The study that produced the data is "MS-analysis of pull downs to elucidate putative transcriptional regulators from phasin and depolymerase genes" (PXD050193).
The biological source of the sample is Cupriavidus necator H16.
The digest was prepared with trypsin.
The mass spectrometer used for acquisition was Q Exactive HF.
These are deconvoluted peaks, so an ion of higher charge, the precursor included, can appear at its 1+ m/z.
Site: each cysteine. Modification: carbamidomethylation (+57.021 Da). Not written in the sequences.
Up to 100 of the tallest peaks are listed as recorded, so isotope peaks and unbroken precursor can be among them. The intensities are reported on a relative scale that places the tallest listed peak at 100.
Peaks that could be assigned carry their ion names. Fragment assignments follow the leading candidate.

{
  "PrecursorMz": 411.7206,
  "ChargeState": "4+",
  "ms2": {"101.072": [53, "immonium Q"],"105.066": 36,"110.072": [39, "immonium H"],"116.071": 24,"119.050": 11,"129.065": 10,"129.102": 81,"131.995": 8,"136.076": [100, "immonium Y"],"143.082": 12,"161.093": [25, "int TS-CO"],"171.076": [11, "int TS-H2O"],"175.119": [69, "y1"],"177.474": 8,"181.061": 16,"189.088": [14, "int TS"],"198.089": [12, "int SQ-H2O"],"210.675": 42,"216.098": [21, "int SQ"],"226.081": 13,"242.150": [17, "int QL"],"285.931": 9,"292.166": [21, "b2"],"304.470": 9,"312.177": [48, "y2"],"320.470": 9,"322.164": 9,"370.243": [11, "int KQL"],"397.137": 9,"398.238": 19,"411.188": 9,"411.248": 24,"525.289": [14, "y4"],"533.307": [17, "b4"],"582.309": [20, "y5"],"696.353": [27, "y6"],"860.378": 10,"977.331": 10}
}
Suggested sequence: YKQLVTSQNGNVHR
Match probability: 99%
PTMs: none; Elemental formula: C70H114N24O22; Intensity explained: 58%; Backbone bonds with an ion: 7 of 13; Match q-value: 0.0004; From protein: Small ribosomal subunit protein bS6 (rpsF, Q0K9E5); Position in protein: 25-38; Species: Cupriavidus necator; Precursor neutral mass: 1642.853 Da; Order not shown by the fragments: Y1-K2, Q3-L4, V5-Q8, N11-V12